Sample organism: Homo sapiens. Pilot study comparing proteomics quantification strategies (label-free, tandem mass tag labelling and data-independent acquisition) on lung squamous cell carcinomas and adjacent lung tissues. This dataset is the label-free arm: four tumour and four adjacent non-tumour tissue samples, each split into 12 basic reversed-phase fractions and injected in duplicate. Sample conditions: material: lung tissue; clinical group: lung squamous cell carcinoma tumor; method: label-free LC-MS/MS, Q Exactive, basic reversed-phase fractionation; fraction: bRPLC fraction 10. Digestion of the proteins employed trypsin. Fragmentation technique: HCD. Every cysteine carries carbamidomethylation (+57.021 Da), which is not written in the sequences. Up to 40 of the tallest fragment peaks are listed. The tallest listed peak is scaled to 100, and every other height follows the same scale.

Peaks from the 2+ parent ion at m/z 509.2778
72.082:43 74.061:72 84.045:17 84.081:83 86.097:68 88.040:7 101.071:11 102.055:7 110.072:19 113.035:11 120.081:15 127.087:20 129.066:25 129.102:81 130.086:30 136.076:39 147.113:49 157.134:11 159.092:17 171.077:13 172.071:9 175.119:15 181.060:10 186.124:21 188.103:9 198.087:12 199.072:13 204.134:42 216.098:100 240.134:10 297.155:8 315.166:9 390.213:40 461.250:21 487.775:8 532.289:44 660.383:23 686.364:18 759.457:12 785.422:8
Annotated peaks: y1 = 147.113; y2 = 204.134; y3 = 390.213; y4 = 461.250; y5 = 532.289; y6 = 660.383; y7 = 759.457; y1-H2O = 129.102; y1-NH3 = 130.086; y2-H2O = 186.124; Imm-V = 72.082; Imm-T = 74.061; Imm-K-NH3 = 84.081; Imm-W = 159.092
Putative IDs:
1. [+43.0058]-TNVKAAWGK 0.65
2. TNVK[+43.0058]AAWGK 0.35
Positional isomers that this scan does not fully resolve.
Protein match: Hemoglobin subunit alpha (HBA1, P69905)
Species: Homo sapiens